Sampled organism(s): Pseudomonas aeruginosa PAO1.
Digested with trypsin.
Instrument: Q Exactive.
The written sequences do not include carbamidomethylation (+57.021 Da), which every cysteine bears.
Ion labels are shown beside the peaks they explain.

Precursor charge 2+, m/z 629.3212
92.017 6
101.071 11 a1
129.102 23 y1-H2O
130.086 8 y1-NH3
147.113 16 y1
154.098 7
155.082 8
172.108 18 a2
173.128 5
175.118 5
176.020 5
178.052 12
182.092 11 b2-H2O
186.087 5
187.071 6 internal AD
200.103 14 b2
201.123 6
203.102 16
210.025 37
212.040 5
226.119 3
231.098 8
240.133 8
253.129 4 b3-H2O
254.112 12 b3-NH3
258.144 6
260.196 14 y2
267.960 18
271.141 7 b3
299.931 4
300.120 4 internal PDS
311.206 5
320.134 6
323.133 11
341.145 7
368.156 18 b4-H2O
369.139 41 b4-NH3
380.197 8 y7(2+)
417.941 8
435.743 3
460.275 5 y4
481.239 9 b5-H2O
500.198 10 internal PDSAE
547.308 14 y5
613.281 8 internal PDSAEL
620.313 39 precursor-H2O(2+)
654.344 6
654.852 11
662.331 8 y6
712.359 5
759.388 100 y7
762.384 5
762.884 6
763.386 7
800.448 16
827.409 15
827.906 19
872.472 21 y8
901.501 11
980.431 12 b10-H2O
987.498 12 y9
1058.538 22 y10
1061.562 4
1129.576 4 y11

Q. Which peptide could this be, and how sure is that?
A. QAADLPDSAELK
Assignment confidence: 0.99

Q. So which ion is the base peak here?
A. The identity of the m/z 759.388 peak is y7: the last 7 residues (PDSAELK), charge 1+.

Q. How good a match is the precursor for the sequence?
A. The calculated value is m/z 629.3197, and the resulting error is +2.4 ppm.

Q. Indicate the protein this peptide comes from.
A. Thioredoxin (PA4061, Q9HWW7), residues 200 to 211.